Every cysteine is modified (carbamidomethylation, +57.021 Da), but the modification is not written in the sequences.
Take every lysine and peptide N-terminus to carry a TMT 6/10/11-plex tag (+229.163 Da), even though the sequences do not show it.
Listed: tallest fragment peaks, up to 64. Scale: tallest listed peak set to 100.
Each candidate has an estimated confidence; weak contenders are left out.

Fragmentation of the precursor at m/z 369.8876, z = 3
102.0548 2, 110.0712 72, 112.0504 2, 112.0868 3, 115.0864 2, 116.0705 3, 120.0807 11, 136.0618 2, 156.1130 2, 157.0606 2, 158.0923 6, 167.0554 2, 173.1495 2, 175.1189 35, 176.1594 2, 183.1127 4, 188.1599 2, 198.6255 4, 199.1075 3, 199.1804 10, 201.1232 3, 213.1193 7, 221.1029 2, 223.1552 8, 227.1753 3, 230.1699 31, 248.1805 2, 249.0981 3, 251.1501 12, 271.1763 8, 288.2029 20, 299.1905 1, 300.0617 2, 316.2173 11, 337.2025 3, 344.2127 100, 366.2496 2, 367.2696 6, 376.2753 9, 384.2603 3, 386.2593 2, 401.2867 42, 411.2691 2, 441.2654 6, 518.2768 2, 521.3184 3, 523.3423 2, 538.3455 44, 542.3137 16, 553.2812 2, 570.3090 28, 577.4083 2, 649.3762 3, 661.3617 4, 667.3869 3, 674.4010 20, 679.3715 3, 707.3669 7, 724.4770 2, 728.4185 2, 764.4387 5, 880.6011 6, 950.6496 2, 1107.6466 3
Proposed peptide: NPEHLIR
Conf.: very high
Precursor mass error: +0.9 ppm
Explained intensity: 80%
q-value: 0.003
Species: Homo sapiens
Residues the ladder does not order: none
Identified fragments:
Imm-E	102.0548
Imm-H	110.0712
Imm-R-17	112.0868
y1-17	158.0923
y1	175.1189
internal LI-28	199.1804
internal HL-28	223.1552
internal LI	227.1753
cleaved tag	230.1699
internal HL	251.1501
y2-17	271.1763
y2	288.2029
a1	316.2173
b1	344.2127
y3-17	384.2603
y3	401.2867
b2	441.2654
y4-17	521.3184
y4	538.3455
a3	542.3137
b3-17	553.2812
b3	570.3090
y5-18	649.3762
y5	667.3869
a4	679.3715
b4	707.3669
y6	764.4387
prec	1107.6466

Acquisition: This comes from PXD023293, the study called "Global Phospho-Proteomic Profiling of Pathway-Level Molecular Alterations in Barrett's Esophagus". Material from Homo sapiens was analysed. Sample conditions: material: esophageal biopsy; multiplexed: Barrett's esophagus, paired adjacent normal and non-Barrett's control biopsies. Digestion of the proteins employed trypsin. What were the spectra measured on? Q Exactive HF-X. Fragment peaks have been charge-reduced to 1+ wherever their charge could be determined.